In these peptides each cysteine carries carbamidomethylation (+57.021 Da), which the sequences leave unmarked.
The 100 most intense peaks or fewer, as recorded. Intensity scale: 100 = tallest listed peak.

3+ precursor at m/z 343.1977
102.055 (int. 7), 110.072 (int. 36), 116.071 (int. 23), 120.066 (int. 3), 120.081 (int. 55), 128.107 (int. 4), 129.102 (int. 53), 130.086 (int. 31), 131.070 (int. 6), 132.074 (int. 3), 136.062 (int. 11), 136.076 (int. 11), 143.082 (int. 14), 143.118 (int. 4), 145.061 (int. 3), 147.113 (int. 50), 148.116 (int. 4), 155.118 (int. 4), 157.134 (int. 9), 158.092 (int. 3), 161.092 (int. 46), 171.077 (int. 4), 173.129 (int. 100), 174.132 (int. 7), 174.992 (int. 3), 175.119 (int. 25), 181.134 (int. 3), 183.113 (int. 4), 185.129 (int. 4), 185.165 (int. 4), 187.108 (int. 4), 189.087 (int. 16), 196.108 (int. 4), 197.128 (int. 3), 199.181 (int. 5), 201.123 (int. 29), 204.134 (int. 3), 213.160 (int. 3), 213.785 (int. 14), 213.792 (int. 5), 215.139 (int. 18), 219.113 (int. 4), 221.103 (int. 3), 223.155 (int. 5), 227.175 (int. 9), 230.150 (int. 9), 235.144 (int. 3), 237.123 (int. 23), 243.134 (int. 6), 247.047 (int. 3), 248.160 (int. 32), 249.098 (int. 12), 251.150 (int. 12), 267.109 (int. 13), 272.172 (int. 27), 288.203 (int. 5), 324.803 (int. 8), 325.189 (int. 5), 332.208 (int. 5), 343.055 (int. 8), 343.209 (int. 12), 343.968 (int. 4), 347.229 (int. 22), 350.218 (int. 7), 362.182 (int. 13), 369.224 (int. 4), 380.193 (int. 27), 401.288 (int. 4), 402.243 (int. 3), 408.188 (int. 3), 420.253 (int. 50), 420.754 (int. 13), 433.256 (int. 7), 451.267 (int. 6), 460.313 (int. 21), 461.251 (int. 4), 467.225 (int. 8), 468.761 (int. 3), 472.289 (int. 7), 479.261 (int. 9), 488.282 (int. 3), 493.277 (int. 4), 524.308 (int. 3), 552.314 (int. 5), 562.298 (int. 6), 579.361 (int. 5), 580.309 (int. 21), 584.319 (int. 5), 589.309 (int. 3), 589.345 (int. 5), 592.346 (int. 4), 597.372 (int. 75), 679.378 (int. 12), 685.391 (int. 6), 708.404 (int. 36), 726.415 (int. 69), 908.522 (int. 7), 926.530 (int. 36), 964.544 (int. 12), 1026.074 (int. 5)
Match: TSLEHLVTK
Confidence: confident
Modified residues: none; Precursor error: +0.3 ppm; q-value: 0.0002; Taxon: Homo sapiens; Measured neutral mass: 1026.571 Da
Peak assignments:
102.055 → Imm-E
110.072 → Imm-H
116.071 → y2-NH3++
129.102 → y1-H2O
130.086 → y1-NH3
147.113 → y1
148.116 → y1 isotope
161.092 → a2
171.077 → b2-H2O
173.129 → internal SL-CO
174.132 → internal SL-CO isotope
183.113 → internal SL-H2O
185.165 → internal LV-CO
189.087 → b2
201.123 → internal SL
213.160 → internal LV
215.139 → internal LE-CO
223.155 → internal HL-CO
230.150 → y2-H2O
243.134 → internal LE
248.160 → y2
249.098 → internal EH-H2O
251.150 → internal HL
267.109 → internal EH
347.229 → y3
350.218 → internal HLV
362.182 → internal LEH-H2O
380.193 → internal LEH
420.253 → y7++
420.754 → y7++ isotope
451.267 → internal HLVT
460.313 → y4
467.225 → internal SLEH
479.261 → internal EHLV
493.277 → internal LEHL
579.361 → y5-H2O
597.372 → y5
708.404 → y6-H2O
726.415 → y6
908.522 → y8-H2O
926.530 → y8

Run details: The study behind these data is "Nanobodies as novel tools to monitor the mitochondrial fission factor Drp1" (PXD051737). Taxon: Homo sapiens. Sample details: strain: HEK293; material: cell lysate pull-down (bound fraction); extract: nanotrap immunoprecipitation. Proteins were digested with trypsin. Instrument: Q Exactive HF. Processing: isotope clusters collapsed and converted to charge 1; other peaks left as measured.